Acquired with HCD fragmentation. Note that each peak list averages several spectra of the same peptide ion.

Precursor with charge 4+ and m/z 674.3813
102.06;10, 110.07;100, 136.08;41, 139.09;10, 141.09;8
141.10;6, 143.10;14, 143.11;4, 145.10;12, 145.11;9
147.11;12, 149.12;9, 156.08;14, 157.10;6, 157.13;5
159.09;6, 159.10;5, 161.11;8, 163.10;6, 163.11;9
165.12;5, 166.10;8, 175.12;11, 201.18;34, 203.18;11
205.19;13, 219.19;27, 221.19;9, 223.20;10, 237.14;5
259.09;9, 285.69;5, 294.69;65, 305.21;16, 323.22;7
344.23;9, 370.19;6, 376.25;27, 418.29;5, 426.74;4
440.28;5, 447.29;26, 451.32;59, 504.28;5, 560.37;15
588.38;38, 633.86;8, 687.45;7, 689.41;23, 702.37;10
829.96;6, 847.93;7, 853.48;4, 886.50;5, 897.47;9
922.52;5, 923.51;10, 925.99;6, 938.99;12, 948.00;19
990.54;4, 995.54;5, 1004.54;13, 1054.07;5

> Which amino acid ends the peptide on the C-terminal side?
That is lysine (K).

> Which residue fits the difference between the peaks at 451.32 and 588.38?
Delta = 137.06; match: histidine (H) (residue mass 137.06).

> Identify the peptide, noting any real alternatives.
[iTRAQ8plex]-AAIEYAIANDRDSVTLVHK[iTRAQ8plex] - 99%

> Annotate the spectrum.
102.06 → imm(E)
110.07 → imm(H)
136.08 → imm(Y)
237.14 → VH internal
294.69 → y2²⁺
305.21 → whole tag
344.23 → y3²⁺
376.25 → b1
447.29 → b2
451.32 → y1
560.37 → b3
588.38 → y2
687.45 → y3
689.41 → b4
829.96 → y12²⁺
847.93 → b13²⁺
886.50 → y13²⁺
897.47 → b14²⁺
923.51 → b6
938.99 → b15-H2O²⁺
948.00 → b15²⁺
995.54 → b16-H2O²⁺
1004.54 → b16²⁺
1054.07 → b17²⁺

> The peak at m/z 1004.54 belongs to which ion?
The peak at m/z 1004.54 comes from b16²⁺, that is, the first 16 residues (AAIEYAIANDRDSVTL), charge 2+.